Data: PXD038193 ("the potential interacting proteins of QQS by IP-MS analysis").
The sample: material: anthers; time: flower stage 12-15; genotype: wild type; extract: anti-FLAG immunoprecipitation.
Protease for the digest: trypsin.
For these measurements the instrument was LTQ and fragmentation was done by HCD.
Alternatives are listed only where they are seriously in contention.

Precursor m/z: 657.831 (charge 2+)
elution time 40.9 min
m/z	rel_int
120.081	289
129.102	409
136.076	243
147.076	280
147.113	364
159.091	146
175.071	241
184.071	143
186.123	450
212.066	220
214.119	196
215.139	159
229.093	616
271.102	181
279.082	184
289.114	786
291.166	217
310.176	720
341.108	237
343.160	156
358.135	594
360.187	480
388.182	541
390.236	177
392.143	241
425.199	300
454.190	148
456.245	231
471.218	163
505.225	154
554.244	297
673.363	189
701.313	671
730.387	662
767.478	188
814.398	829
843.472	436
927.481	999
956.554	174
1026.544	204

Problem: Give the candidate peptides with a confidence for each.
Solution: SSNVLLFEDYK 0.99

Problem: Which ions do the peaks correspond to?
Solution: {"y7": 927.481, "y6": 814.398, "b3": 289.114, "y2": 310.176, "y5": 701.313, "b4": 388.182, "a4": 360.187, "int NV-CO": 186.123, "y1-H2O": 129.102, "y1": 147.113, "y3": 425.199, "y4": 554.244, "imm. F": 120.081, "a2": 147.076, "imm. Y": 136.076, "b2": 175.071, "int FED": 392.143, "y8": 1026.544, "int NV": 214.119, "b3-H2O": 271.102, "int LFED": 505.225}

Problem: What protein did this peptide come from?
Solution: PTI1-like tyrosine-protein kinase 1 (PTI11, Q8H1G6), residues 203 to 213 (not unique: other genes encoding it, 1).